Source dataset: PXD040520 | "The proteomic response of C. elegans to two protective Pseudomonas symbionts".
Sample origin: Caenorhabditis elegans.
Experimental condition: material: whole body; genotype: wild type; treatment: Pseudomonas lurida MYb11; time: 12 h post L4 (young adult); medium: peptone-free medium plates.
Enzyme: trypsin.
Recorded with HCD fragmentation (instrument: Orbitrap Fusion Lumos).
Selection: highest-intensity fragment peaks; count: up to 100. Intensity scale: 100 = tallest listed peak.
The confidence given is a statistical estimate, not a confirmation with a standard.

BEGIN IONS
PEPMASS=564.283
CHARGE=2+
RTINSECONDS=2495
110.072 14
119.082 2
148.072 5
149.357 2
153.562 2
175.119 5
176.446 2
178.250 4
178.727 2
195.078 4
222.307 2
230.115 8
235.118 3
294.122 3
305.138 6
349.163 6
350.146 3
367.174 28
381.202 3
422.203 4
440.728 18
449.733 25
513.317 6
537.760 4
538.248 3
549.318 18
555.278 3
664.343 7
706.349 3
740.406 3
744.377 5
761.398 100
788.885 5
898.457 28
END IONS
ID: TQHPDFVQR (confidence 99%)
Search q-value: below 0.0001
Stretches of unproven order: T1-Q2, F6-Q8
Annotation: 110.072 [H immonium] | 175.119 [y_1+] | 230.115 [b_2+] | 235.118 [int. HP] | 349.163 [b_3-H2O+] | 350.146 [b_3-NH3+] | 367.174 [b_3+] | 381.202 [y_6++] | 440.728 [y_7-H2O++] | 449.733 [y_7++] | 549.318 [y_4+] | 555.278 [precursor-H2O++] | 664.343 [y_5+] | 744.377 [y_6-NH3+] | 761.398 [y_6+] | 898.457 [y_7+]